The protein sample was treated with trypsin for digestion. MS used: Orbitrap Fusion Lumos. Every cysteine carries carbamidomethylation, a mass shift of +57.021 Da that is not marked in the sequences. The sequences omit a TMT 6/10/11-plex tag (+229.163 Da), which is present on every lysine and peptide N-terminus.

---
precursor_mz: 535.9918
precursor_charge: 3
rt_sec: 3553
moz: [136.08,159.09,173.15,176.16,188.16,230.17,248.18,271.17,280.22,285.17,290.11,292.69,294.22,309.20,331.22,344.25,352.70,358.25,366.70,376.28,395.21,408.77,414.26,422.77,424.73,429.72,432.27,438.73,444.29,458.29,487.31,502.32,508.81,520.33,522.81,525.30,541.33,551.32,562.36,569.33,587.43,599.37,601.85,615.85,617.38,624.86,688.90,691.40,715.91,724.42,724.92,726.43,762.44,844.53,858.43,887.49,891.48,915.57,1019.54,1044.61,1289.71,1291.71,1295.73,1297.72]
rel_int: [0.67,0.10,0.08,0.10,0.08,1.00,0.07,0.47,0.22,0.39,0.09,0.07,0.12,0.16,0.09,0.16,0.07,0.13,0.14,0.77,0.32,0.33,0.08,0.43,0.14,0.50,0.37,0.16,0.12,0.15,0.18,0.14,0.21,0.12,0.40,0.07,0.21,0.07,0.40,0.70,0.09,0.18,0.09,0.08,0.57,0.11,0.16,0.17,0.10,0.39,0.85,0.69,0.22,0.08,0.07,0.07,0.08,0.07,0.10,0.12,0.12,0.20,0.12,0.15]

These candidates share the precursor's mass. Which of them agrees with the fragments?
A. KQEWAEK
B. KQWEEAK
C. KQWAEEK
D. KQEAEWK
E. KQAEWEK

The answer is D.

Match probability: 0.99
Fragment annotation:
  159.09 imm W
  230.17 tag ion
  294.22 b1++
  358.25 b2++
  376.28 y1+
  414.26 b3-NH3++
  422.77 b3++
  458.29 b4++
  522.81 b5++
  562.36 y2+
  587.43 b1+
  615.85 b6++
  691.40 y3+
  762.44 y4+
  844.53 b3+
  891.48 y5+
  915.57 b4+
  1019.54 y6+
  1044.61 b5+